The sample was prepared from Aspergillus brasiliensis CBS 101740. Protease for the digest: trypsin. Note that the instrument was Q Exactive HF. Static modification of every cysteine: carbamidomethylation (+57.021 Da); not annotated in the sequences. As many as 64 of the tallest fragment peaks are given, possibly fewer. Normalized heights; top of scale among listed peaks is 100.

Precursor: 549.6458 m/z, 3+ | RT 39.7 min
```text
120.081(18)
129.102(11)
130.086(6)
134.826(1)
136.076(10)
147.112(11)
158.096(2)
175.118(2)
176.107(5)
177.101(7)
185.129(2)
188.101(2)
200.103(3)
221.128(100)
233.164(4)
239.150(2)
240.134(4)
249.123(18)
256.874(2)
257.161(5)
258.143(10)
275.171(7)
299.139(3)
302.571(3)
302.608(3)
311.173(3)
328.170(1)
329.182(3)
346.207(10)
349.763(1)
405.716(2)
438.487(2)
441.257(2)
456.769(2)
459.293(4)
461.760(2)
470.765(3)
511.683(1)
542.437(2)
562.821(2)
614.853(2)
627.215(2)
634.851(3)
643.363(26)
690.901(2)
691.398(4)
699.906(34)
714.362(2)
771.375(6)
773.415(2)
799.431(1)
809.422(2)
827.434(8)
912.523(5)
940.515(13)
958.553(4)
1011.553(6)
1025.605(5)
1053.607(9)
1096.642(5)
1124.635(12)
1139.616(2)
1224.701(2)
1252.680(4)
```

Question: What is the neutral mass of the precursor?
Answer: A neutral mass of 1645.916 Da follows from (m/z − 1.00728) × 3.

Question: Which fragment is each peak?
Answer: 147.112 (y1) | 275.171 (y2) | 346.207 (y3) | 459.293 (y4) | 958.553 (y9) | 614.853 (y11 2+) | 643.363 (y12 2+) | 699.906 (y13 2+) | 249.123 (b2) | 129.102 (y1-H2O) | 130.086 (y1-NH3) | 257.161 (y2-H2O) | 258.143 (y2-NH3) | 329.182 (y3-NH3) | 1096.642 (y10-H2O) | 634.851 (y12-NH3 2+) | 690.901 (y13-H2O 2+) | 691.398 (y13-NH3 2+) | 221.128 (a2) | 185.129 (int(LA)) | 200.103 (int(AQ)) | 328.170 (int(GNR)) | 441.257 (int(LGNR)) | 120.081 (imm(F))

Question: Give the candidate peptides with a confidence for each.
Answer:
#1 TFLGNRPTTSILAQK 99%

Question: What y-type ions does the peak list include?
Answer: y1, y2, y3, y4, y9, y11, y12 and y13.

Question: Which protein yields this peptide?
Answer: Glucose-6-phosphate isomerase (ASPBRDRAFT_43188, A0A1L9UJF7), residues 464 to 478.

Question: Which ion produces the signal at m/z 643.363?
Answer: m/z 643.363 is due to y12 2+, that is, the last 12 residues (GNRPTTSILAQK), charge 2+.